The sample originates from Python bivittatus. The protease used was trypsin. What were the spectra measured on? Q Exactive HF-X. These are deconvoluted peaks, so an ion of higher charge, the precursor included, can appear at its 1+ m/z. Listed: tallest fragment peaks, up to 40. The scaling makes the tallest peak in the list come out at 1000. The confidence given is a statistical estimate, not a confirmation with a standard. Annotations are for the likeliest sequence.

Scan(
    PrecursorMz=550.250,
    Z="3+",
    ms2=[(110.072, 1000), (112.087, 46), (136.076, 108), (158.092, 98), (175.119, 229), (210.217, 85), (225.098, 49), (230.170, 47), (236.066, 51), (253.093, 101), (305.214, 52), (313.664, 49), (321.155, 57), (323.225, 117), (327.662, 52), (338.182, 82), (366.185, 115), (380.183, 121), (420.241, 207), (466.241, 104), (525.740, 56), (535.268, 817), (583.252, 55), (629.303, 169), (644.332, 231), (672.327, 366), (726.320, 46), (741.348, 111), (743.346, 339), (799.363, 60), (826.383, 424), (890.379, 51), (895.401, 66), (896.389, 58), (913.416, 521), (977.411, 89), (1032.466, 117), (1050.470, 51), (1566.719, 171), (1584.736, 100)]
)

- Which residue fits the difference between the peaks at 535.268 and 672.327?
  Subtraction gives 137.059, which matches the residue mass of histidine (H) (137.059).

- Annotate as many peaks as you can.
  y_1 +R 175.12
y_2 +Y 338.18
y_3 +Q 466.24
y_4 +Y 629.30
y_5 +N 743.35
y_6 +M[Oxidation] 890.38
y_7 +S 977.41
b_1 +[TMTpro]-N[Deamidated] 420.24
b_2 +D 535.27
b_3 +H 672.33
b_4^2 +S 380.18
y_1-17 158.09
y_2-17 321.16
y_5-17 726.32
y_6-64 826.38
y_7-64 913.42
y_8-64 1050.47
b_3-18^2 327.66
b_4-18 741.35
b_7-18^2 583.25
a_3 644.33
int. HS 225.10
int. DH 253.09
immonium H 110.07
immonium R-17 112.09
immonium Y 136.08
cleaved tag 305.21

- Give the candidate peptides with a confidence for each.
  [TMTpro]-N[Deamidated]DHSM[Oxidation]NYQYR
Match confidence: 99%
Also possible: none close

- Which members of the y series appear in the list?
  y1, y2, y3, y4, y5, y6 and y7.